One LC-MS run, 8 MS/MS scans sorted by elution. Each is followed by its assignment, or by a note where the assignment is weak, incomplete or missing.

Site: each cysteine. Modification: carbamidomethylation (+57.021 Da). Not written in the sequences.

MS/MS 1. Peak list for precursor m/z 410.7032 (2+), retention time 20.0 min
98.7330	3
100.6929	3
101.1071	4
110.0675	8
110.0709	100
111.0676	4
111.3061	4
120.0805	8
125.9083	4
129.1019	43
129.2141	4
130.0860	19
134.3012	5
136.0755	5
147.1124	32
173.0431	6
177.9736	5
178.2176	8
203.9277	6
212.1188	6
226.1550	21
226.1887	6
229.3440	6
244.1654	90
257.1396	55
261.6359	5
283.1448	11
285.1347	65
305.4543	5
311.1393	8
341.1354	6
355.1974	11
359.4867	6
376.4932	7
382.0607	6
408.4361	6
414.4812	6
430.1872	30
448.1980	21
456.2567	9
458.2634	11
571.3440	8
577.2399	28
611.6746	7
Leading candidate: unassigned

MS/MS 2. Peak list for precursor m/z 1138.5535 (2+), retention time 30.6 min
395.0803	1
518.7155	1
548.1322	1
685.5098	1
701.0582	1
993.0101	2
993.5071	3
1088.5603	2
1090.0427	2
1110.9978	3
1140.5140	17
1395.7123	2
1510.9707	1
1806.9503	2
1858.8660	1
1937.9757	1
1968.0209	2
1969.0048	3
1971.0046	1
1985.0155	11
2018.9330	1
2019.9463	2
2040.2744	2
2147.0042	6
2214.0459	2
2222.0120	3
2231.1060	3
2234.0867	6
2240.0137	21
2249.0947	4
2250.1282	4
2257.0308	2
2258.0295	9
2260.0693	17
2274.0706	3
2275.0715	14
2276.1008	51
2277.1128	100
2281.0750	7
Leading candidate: no confident match

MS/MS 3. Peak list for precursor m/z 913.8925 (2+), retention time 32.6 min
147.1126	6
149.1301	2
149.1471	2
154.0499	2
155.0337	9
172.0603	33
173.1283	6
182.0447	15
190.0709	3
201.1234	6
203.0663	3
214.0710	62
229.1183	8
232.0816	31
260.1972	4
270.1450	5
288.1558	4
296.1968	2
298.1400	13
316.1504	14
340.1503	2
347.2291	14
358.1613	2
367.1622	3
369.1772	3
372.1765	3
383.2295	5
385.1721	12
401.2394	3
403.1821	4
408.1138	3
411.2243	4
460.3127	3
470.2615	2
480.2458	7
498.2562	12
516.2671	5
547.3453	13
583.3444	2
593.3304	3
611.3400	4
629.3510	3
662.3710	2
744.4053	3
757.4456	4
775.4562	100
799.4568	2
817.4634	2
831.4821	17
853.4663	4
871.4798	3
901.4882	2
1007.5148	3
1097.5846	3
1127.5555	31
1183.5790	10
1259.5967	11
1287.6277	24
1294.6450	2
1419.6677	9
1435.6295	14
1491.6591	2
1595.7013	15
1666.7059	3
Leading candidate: unidentified

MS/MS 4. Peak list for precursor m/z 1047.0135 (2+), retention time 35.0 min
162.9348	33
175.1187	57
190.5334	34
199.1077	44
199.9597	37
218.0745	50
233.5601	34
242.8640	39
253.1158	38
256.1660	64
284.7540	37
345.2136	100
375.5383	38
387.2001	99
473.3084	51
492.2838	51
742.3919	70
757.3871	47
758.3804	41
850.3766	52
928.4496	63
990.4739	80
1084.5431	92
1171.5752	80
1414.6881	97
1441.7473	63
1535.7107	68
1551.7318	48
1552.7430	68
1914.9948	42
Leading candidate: unidentified

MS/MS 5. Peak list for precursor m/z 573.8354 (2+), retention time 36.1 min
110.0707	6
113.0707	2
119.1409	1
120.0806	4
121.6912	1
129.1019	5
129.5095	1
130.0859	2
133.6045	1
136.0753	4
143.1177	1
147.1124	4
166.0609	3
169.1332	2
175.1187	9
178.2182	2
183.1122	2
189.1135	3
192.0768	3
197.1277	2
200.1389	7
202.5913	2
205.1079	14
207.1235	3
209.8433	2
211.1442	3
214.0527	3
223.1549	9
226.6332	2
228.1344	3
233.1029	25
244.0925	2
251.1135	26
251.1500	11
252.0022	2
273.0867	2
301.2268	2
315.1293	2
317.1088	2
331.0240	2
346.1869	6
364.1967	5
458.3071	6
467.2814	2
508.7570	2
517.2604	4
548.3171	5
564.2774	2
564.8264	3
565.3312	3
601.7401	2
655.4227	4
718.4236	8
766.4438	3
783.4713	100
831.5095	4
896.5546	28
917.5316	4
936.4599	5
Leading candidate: unassigned

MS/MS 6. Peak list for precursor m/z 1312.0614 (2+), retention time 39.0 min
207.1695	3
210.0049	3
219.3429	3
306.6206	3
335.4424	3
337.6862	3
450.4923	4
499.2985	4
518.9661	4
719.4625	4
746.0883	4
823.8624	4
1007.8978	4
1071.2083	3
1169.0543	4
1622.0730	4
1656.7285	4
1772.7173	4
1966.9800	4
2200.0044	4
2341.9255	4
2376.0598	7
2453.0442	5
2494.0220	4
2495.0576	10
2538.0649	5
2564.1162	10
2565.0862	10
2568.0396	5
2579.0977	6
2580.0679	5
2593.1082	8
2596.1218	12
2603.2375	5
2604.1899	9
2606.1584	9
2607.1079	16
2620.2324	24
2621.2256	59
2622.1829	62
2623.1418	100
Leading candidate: none found

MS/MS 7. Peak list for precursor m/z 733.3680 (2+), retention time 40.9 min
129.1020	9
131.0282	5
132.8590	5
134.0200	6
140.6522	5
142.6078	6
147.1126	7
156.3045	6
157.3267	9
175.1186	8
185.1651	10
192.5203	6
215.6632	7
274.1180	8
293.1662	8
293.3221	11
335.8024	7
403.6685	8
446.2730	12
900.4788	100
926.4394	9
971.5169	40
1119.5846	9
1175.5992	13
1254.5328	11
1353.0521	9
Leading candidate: none found

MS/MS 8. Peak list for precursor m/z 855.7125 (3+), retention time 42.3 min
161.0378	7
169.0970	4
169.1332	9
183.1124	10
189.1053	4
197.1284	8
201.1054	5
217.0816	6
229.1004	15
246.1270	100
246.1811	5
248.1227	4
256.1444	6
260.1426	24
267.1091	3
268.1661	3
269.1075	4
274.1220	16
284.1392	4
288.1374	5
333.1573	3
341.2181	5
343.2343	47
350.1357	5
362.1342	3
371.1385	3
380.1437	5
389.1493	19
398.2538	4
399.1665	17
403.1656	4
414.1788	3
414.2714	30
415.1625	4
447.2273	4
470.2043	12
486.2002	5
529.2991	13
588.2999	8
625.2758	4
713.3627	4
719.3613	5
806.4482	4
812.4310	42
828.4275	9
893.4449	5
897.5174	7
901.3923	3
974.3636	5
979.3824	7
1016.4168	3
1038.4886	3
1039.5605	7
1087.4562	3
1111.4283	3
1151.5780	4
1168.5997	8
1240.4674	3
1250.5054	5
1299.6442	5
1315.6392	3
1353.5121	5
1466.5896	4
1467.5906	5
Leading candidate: no confident match

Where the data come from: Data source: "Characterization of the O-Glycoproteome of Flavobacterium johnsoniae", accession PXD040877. The sample comes from Flavobacterium johnsoniae UW101. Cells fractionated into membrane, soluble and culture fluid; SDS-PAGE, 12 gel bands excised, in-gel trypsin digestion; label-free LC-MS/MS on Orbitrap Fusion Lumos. Experimental condition: strain: UW101; extract: SDS-PAGE gel bands, trypsin digest. Digestion of the proteins employed trypsin. Instrument for these spectra: Orbitrap Fusion Lumos.